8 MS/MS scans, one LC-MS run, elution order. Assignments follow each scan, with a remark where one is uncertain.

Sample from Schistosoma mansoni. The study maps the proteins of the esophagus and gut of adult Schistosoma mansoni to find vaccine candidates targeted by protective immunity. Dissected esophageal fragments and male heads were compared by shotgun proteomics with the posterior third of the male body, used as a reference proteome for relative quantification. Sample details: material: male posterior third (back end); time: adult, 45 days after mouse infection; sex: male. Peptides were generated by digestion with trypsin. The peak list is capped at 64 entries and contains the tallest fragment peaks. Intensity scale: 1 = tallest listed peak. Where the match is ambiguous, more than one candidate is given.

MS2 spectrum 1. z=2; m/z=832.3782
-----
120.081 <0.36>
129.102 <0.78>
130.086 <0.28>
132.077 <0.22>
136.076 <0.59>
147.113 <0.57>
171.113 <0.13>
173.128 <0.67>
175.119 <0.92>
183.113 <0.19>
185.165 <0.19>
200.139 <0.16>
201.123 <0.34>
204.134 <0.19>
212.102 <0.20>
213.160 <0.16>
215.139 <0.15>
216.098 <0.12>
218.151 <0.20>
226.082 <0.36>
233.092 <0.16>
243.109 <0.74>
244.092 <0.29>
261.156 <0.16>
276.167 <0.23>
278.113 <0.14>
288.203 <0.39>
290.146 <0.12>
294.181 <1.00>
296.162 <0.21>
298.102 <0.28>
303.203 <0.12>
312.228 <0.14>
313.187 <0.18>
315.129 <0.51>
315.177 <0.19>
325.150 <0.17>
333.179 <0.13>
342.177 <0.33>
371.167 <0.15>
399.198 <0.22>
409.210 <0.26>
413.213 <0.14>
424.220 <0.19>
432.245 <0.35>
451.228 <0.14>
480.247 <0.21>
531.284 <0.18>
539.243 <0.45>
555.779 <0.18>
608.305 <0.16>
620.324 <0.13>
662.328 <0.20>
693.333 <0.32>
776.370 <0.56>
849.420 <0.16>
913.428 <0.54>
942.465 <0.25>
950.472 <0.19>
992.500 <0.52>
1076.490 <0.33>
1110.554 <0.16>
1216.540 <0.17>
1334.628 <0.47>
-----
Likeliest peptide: SISDNAYHNMLQDR
Estimated confidence: 0.99
Assignments:
136.076  immonium Y
173.128  a_2
175.119  y_1
183.113  b_2-H2O
201.123  b_2
290.146  y_2
531.284  y_4
662.328  y_5
776.370  y_6
913.428  y_7
1076.490  y_8

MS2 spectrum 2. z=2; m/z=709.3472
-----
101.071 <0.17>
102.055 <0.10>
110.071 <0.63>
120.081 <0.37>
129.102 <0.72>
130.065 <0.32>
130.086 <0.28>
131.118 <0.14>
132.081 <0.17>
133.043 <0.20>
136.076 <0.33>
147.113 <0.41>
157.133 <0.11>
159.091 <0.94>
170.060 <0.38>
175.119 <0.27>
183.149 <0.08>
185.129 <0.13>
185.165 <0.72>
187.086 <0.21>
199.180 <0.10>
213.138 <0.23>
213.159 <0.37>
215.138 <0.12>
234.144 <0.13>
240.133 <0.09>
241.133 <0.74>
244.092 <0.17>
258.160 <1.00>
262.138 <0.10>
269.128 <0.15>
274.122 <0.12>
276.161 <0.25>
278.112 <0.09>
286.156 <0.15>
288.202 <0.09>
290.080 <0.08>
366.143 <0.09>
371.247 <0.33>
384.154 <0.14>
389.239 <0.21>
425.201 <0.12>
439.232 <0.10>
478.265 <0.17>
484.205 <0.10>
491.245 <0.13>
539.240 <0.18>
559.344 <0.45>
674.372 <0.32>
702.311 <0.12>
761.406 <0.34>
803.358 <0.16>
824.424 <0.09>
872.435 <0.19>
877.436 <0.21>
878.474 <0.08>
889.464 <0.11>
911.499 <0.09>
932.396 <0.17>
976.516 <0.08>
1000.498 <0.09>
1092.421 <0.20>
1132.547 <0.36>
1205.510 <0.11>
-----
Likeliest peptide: WVDQQSN[Deamidated]GLLEK
Estimated confidence: 0.99
Assignments:
101.071  immonium Q
102.055  immonium E
129.102  y_1-H2O
130.086  y_1-NH3
147.113  y_1
159.091  immonium W
258.160  a_2
286.156  b_2
389.239  y_3
559.344  y_5
674.372  y_6
761.406  y_7
872.435  y_8-NH3
889.464  y_8
1000.498  y_9-NH3
1132.547  y_10

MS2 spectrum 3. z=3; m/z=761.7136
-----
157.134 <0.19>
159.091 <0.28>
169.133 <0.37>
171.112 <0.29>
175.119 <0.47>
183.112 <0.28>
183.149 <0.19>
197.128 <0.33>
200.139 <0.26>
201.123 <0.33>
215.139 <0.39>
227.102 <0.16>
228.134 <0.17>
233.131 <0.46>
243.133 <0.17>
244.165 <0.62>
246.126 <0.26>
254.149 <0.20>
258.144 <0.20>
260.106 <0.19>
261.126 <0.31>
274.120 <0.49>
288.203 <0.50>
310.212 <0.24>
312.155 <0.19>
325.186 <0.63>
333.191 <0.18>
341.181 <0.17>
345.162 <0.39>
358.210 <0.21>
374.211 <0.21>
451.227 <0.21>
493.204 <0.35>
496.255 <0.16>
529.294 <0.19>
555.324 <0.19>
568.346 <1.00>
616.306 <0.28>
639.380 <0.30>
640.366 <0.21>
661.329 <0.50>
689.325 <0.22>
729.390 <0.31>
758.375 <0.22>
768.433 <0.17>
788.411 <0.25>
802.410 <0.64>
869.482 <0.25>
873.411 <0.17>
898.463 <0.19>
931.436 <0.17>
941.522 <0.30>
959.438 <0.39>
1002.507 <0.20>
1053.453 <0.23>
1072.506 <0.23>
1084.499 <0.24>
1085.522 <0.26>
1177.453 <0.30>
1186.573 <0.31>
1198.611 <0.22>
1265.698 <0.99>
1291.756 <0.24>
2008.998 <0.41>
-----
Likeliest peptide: IC[Carbamidomethyl]GPDRPYINPTDLDSAHLK selected as M+1
Estimated confidence: 0.75
Assignments:
246.126  a_2
274.120  b_2
555.324  y_5
898.463  y_8
959.438  b_8
1072.506  b_9
1186.573  b_10
2008.998  y_18

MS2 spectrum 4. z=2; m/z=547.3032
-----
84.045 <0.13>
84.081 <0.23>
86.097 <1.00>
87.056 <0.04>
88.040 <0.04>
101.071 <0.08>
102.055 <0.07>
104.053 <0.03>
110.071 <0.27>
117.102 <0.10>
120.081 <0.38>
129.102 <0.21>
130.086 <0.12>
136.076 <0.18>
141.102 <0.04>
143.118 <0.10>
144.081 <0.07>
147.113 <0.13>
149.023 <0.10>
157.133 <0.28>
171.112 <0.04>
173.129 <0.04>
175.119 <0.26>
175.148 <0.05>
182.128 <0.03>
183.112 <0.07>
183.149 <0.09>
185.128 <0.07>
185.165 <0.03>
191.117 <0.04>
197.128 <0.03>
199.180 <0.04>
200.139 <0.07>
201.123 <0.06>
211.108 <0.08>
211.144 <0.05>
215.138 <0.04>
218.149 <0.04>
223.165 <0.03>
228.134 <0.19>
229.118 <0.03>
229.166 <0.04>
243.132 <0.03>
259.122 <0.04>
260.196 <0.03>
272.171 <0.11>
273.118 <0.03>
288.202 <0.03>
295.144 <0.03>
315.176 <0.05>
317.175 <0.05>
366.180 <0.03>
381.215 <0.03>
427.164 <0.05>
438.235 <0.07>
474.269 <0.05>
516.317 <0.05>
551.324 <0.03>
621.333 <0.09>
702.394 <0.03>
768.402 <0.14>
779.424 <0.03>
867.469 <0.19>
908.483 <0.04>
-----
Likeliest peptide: AIEDLLGYAK selected as M+1
Estimated confidence: 0.95
Assignments:
84.045  immonium E-H2O
84.081  immonium K-NH3
86.097  immonium L/I
88.040  immonium D
102.055  immonium E
129.102  y_1-H2O
130.086  y_1-NH3
136.076  immonium Y
147.113  y_1
157.133  a_2
185.128  b_2
200.139  y_2-H2O
201.123  y_2-NH3
218.149  y_2
381.215  y_3
438.235  y_4
551.324  y_5
779.424  y_7
908.483  y_8

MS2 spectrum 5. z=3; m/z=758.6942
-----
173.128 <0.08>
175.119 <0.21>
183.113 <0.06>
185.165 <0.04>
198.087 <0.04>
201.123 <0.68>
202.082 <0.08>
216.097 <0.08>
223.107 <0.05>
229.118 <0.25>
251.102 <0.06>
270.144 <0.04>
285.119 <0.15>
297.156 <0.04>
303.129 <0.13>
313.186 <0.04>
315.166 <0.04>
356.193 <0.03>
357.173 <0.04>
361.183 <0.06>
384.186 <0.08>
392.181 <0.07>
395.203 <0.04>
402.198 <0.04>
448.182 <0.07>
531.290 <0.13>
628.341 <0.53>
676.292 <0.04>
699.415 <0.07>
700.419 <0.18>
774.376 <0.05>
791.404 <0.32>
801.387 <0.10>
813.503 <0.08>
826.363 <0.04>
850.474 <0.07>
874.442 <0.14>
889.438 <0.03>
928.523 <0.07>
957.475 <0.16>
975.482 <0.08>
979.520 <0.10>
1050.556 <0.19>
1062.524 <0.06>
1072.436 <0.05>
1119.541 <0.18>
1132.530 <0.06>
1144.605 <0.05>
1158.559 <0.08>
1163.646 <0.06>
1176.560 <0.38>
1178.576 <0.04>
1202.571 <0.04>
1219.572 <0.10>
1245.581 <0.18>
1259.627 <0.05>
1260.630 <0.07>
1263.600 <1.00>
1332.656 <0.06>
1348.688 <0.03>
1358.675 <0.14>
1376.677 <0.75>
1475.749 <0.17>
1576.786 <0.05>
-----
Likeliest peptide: no confident match

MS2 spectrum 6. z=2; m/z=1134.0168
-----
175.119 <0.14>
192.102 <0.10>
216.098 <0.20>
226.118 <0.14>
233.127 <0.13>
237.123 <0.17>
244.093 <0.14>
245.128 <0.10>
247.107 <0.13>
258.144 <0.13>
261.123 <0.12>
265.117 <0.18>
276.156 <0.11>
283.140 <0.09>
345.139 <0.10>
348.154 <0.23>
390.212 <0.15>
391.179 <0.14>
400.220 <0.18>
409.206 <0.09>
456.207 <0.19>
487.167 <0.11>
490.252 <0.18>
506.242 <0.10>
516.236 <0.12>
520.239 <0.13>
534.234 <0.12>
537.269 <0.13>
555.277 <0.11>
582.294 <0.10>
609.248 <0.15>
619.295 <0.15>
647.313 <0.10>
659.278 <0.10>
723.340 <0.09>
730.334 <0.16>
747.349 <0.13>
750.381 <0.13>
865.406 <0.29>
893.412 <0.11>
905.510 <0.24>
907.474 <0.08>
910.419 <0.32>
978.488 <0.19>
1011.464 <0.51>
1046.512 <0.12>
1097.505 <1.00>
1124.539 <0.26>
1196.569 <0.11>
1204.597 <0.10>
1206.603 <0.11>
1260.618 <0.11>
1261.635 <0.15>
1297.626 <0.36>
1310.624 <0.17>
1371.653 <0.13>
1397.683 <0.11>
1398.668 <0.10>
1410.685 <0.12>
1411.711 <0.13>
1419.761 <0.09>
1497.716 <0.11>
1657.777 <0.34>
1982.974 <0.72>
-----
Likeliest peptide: YTTNEPYSWITYQEVDEK selected as M+1
Estimated confidence: 0.99
Assignments:
237.123  a_2
247.107  b_2-H2O
258.144  y_2-H2O
265.117  b_2
276.156  y_2
345.139  int. TNE
348.154  b_3-H2O
391.179  y_3
490.252  y_4
520.239  int. YQEV
534.234  int. PYSW
609.248  b_5
619.295  y_5
647.313  y_10-NH3²⁺
730.334  y_6-NH3
747.349  y_6
910.419  y_7
1011.464  y_8
1124.539  y_9
1310.624  y_10
1397.683  y_11
1657.777  y_13

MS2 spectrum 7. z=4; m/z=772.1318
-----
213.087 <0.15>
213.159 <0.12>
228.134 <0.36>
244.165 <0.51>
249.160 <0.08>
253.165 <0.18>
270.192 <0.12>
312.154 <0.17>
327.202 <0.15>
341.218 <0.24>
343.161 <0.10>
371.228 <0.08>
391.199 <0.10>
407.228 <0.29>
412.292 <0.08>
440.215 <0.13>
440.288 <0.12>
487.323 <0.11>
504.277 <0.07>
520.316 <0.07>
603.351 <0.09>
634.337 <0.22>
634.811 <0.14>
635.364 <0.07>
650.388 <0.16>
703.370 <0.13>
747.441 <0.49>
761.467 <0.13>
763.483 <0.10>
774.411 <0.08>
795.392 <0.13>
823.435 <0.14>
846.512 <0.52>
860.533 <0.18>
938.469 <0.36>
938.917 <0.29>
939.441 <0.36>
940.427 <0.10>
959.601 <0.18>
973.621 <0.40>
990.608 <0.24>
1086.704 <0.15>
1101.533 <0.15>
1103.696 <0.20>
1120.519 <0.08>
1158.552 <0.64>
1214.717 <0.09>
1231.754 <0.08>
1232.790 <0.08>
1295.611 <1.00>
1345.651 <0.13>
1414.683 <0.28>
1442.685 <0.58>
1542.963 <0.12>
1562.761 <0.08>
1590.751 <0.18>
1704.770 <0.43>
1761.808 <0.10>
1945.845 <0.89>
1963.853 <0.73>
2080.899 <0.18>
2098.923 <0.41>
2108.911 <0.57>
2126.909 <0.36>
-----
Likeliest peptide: IRPVNENDYGHFFN[Deamidated]GDSYIVLNIYPK
Estimated confidence: 0.95
Assignments:
213.159  int. IV
228.134  int. LN
244.165  y_2
253.165  b_2-NH3
270.192  b_2
327.202  int. VLN
341.218  int. LNI
343.161  int. VNE
391.199  int. NIY
407.228  y_3
440.215  int. PVNE
440.288  int. IVLN
520.316  y_4
747.441  y_6
795.392  b_13²⁺
823.435  b_7
846.512  y_7
938.469  b_8
938.917  b_16²⁺
939.441  y_24³⁺
959.601  y_8
1101.533  b_9
1120.519  b_19²⁺
1158.552  b_10
1295.611  b_11
1414.683  a_12
1442.685  b_12
1704.770  b_14
1761.808  b_15
1945.845  b_17-H2O
1963.853  b_17
2098.923  a_18
2108.911  b_18-H2O
2126.909  b_18

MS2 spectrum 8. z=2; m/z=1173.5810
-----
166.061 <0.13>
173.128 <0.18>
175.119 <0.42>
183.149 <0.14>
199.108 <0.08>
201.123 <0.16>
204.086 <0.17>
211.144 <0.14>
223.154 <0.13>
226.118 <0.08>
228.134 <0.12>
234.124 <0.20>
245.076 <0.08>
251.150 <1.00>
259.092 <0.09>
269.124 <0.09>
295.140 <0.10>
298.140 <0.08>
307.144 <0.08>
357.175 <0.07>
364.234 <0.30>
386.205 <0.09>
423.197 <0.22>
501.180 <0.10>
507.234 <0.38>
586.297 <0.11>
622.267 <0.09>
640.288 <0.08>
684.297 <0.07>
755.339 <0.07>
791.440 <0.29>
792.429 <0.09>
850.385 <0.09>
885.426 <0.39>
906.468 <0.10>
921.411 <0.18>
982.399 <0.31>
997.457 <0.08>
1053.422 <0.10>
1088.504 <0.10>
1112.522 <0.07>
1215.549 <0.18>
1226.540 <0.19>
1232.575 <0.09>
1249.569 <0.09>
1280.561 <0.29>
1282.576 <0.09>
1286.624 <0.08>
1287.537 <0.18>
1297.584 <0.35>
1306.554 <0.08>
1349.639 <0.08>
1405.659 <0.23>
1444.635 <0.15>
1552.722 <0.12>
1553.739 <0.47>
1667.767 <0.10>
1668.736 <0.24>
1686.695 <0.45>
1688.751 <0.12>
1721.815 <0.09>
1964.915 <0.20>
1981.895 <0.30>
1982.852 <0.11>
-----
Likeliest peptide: LHISNLDFGVNNDDINELFR selected as M+1
Estimated confidence: 0.90
Assignments:
175.119  y_1
223.154  a_2
251.150  b_2
357.175  int. INE
364.234  b_3
791.440  y_6
906.468  y_7
1249.569  y_10
1405.659  y_12
1552.722  y_13
1667.767  y_14
1964.915  y_17-NH3